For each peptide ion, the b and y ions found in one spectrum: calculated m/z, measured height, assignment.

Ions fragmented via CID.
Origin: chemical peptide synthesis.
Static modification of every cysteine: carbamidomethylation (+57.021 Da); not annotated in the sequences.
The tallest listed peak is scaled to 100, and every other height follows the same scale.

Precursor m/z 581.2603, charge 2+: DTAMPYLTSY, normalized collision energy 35
(182.081,24) = y1
(217.082,7) = b2
(269.113,14) = y2
(288.119,17) = b3
(370.161,38) = y3
(419.159,38) = b4
(483.245,10) = y4
(646.308,3) = y5
(679.276,17) = b6
(743.361,100) = y6
(792.360,66) = b7
(874.401,3) = y7
(893.407,24) = b8
(980.439,45) = b9

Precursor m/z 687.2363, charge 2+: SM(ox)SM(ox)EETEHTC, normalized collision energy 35
(235.075,26) = b2
(280.096,15) = y2
(322.107,7) = b3
(417.155,22) = y3
(469.142,12) = b4
(526.687,3) = y8²⁺
(546.198,21) = y4
(547.692,9) = b9²⁺
(570.203,18) = y9²⁺
(598.185,39) = b5
(643.720,10) = y10²⁺
(647.245,84) = y5
(727.227,20) = b6
(776.288,24) = y6
(828.275,6) = b7
(905.331,37) = y7
(957.318,10) = b8
(1052.366,16) = y8
(1094.376,10) = b9
(1139.398,100) = y9
(1195.424,13) = b10

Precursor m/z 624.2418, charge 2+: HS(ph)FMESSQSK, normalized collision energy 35
(234.145,22) = y2
(305.065,34) = b2
(362.203,8) = y3
(443.644,1) = b7²⁺
(449.235,22) = y4
(452.133,11) = b3
(472.213,2) = y8²⁺
(507.673,2) = b8²⁺
(536.267,100) = y5
(551.189,16) = b9²⁺
(555.712,9) = y9²⁺
(583.173,81) = b4
(665.310,46) = y6
(712.216,59) = b5
(796.351,53) = y7
(799.248,7) = b6
(886.280,2) = b7
(943.419,88) = y8
(1014.339,20) = b8
(1101.371,5) = b9
(1110.417,50) = y9